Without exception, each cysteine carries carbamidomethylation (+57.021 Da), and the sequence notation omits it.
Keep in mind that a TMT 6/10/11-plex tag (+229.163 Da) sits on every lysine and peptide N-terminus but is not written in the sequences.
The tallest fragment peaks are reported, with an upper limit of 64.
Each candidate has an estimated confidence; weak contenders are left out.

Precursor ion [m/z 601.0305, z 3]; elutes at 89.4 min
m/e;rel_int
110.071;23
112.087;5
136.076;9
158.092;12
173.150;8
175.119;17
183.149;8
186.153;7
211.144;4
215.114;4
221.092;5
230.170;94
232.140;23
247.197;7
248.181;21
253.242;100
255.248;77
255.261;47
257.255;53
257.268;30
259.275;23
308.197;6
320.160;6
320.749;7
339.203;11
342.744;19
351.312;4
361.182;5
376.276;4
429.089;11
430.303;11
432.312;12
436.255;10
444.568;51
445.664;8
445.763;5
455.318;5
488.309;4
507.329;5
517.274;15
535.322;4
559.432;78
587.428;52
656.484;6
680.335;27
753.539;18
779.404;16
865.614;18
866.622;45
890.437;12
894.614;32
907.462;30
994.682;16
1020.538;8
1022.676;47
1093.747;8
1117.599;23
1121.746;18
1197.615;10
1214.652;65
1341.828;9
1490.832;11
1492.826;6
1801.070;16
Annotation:
175.119: y1 +R
232.140: y2 +G
361.182: y3 +E
517.274: y5 +GV
680.335: y6 +Y
779.404: y7 +V
907.462: y8 +Q
1020.538: y9 +I
1117.599: y10 +P
1214.652: y11 +P
587.428: b1 +K
342.744: b2 2+ +P
894.614: b4 +PI
1022.676: b5 +Q
1121.746: b6 +V
1341.828: b8 +YG
158.092: y1-NH3
215.114: y2-NH3
890.437: y8-NH3
1197.615: y11-NH3
559.432: a1
656.484: a2
753.539: a3
866.622: a4
994.682: a5
1093.747: a6
1801.070: precursor
183.149: int(PI-CO)
211.144: int(PI)
221.092: int(YG)
308.197: int(PPI)
320.160: int(VYG)
339.203: int(PIQ)
436.255: int(PPIQ)
535.322: int(PPIQV)
112.087: imm(R-NH3)
136.076: imm(Y)
230.170: tag ion
Proposed peptide: KPPIQVYGVEGR
Certainty: 99%
Modified residues: only the fixed ones | Formula: C77[13C]8H139N19[15N]2O21 | Mass error: +1.8 ppm | Bond coverage: 11 of 11 | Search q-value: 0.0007 | From protein: ATP synthase peripheral stalk subunit OSCP, mitochondrial (A0A3Q2D994) | Organism: Cyprinodon variegatus | Measured neutral mass: 1800.070 Da

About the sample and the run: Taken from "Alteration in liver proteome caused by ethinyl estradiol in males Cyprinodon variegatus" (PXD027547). Species sampled: Cyprinodon variegatus. Sample details: run type: fraction series; material: liver; sex: male; TMT mix: 5 ethinyl estradiol 100 ng/L pools and 5 solvent control (DMSO) pools; time: 7 days exposure. Proteins were cut into peptides with trypsin. Tandem mass spectra were obtained on LTQ Orbitrap Elite.